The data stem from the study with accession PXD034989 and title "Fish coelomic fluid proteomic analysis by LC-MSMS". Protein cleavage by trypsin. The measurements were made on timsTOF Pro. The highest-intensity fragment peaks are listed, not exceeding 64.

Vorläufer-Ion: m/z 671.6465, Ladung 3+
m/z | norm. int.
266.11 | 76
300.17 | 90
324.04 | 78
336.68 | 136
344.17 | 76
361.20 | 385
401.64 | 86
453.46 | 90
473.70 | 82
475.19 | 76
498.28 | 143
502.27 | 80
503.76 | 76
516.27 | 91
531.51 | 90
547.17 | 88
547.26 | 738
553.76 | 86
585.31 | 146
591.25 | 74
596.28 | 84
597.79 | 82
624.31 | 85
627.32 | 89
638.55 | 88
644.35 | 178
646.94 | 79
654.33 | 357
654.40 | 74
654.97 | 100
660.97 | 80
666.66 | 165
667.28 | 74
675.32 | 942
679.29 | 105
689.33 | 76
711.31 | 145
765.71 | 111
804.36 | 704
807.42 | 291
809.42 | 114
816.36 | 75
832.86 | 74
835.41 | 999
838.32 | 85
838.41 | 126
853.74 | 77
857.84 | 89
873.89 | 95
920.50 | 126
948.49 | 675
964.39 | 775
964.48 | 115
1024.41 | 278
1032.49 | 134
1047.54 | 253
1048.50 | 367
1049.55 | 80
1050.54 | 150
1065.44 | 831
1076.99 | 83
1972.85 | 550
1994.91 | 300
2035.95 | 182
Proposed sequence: RPPFSSYLTC[+57.0215]EQGEWR, secure, 99%
Calculated mass: 2011.9210 Da; Backbone bonds with an ion: 10 of 15; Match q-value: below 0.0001; Observed mass: 2011.918 Da; Order not fixed by the main ion series: R1-F4, G13-E14, W15-R16
Fragment annotation: 361.20 is y2 | 547.26 is y4 | 675.32 is y5 | 804.36 is y6 | 964.39 is y7 | 1065.44 is y8 | 498.28 is b4 | 585.31 is b5 | 336.68 is b6++ | 835.41 is b7 | 948.49 is b8 | 1049.55 is b9 | 344.17 is y2-NH3 | 473.70 is y7-H2O++ | 654.33 is b6-H2O | 516.27 is b9-H2O++ | 596.28 is b10-H2O++ | 807.42 is a7 | 920.50 is a8